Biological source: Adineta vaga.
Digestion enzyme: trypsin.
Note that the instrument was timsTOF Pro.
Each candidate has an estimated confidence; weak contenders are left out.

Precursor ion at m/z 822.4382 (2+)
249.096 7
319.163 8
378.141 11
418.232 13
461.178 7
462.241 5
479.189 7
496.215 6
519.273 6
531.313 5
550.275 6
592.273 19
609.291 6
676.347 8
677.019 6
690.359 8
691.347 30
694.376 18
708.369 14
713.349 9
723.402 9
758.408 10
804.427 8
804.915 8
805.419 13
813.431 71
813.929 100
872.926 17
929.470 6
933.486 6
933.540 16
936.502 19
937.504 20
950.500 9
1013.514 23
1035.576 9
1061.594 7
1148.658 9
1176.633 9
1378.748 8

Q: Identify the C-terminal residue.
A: Lysine (K)

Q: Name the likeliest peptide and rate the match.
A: QHETLVLEYIVDGK, almost certain, 99%

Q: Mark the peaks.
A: 813.929 (prec-NH3++) | 813.431 (prec-H2O++) | 691.347 (b6-NH3) | 937.504 (y8 M+1) | 592.273 (b5-NH3) | 936.502 (y8) | 694.376 (y6) | 708.369 (b6) | 418.232 (y4) | 805.419 (y7-H2O) | 378.141 (b3-NH3) | 758.408 (y13++) | 1148.658 (y10) | 950.500 (b8) | 1035.576 (y9) | 690.359 (b6-H2O) | 1378.748 (y12) | 804.427 (b7-NH3) | 319.163 (y3) | 479.189 (b4-NH3) | 249.096 (b2-NH3) | 496.215 (b4) | 609.291 (b5) | 933.486 (b8-NH3) | 531.313 (y5)